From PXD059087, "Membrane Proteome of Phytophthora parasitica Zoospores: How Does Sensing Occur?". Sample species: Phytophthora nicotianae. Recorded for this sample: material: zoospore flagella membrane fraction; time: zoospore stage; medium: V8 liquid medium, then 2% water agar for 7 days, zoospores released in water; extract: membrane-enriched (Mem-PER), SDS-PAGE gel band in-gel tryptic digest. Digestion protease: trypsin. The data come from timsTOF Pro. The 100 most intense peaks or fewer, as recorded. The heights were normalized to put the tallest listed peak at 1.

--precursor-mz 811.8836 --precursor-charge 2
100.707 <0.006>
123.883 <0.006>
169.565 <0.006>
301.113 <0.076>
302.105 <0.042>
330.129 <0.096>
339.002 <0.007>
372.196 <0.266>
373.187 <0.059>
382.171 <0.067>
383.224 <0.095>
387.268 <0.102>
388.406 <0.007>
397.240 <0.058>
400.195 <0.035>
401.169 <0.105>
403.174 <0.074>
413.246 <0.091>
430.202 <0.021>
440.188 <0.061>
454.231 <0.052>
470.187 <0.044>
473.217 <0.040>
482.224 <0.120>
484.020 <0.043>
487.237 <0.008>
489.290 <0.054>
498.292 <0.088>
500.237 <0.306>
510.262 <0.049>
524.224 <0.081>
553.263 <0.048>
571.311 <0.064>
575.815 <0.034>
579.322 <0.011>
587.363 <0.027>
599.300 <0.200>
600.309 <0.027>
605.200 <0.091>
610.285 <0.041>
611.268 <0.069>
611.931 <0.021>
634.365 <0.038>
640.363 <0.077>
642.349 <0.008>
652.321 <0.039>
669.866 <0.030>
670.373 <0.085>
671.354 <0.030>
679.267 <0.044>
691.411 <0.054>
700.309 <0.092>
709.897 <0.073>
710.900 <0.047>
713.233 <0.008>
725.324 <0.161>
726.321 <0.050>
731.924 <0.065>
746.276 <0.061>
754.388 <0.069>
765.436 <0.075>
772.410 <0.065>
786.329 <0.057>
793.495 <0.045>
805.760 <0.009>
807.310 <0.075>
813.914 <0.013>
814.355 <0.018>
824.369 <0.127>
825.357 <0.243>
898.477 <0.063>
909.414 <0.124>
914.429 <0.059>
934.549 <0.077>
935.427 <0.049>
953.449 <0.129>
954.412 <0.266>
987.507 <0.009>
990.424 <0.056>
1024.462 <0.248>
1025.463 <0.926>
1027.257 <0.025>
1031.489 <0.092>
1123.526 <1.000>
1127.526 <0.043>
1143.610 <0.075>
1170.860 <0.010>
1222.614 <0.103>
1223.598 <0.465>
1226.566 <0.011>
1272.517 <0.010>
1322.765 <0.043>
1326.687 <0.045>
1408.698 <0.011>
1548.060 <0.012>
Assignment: ADN(deam)VVVAEVDADNYK
Assignment confidence: fairly confident
Formula: C69H107N17O28 | Calculated monoisotopic mass: 1621.7471 Da | Precursor mass error: +3.4 ppm | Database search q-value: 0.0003
Marked peaks:
  1123.526 y10
  500.237 b5
  1024.462 y9
  599.300 b6
  725.324 y6
  824.369 y7
  482.224 b5-H2O
  401.169 b4
  1222.614 y11
  330.129 internal DN(deam)V
  301.113 internal ADN
  571.311 a6
  726.321 y6 iso1
  935.427 y8-H2O
  553.263 y10-H2O^2+
  302.105 b3
  610.285 y5
  652.321 b7-H2O
  600.309 b6 iso1